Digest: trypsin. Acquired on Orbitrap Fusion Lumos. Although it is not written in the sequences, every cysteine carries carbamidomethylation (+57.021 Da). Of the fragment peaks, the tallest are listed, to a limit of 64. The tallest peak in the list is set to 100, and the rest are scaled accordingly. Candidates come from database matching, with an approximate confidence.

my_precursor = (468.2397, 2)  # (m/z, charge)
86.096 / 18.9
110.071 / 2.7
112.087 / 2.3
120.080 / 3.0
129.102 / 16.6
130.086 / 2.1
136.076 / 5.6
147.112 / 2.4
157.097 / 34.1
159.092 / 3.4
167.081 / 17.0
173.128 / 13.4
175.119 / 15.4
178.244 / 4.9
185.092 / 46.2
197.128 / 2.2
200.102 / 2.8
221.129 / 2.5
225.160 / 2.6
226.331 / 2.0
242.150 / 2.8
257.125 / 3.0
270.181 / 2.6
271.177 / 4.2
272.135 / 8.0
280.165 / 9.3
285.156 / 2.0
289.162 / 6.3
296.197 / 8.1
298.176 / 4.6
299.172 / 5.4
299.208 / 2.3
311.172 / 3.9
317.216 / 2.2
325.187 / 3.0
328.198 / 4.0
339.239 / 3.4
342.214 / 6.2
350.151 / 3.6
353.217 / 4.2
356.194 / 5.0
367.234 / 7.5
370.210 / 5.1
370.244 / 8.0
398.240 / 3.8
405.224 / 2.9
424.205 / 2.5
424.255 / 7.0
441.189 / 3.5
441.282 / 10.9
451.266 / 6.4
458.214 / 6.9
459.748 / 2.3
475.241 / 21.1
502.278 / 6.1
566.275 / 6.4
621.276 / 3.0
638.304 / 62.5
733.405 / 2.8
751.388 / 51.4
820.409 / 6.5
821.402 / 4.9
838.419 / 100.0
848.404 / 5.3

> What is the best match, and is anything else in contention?
PSIYWNR [99%]

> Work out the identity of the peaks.
175.119: y1
289.162: y2
475.241: y3
638.304: y4
751.388: y5
838.419: y6
185.092: b2
298.176: b3
272.135: y2-NH3
458.214: y3-NH3
621.276: y4-NH3
820.409: y6-H2O
167.081: b2-H2O
280.165: b3-H2O
157.097: a2
270.181: a3
350.151: internal-YW
86.096: L/I immonium
112.087: R-NH3 immonium
136.076: Y immonium
159.092: W immonium

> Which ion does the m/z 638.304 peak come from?
For m/z 638.304, the assignment is y4: the last 4 residues (YWNR), charge 1+.

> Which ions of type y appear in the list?
y1, y2, y3, y4, y5 and y6.

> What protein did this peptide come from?
TonB-dependent receptor (CTM46_04845, A0A2D3LKE4), residues 321 to 327; number of other genes with the same peptide: 13.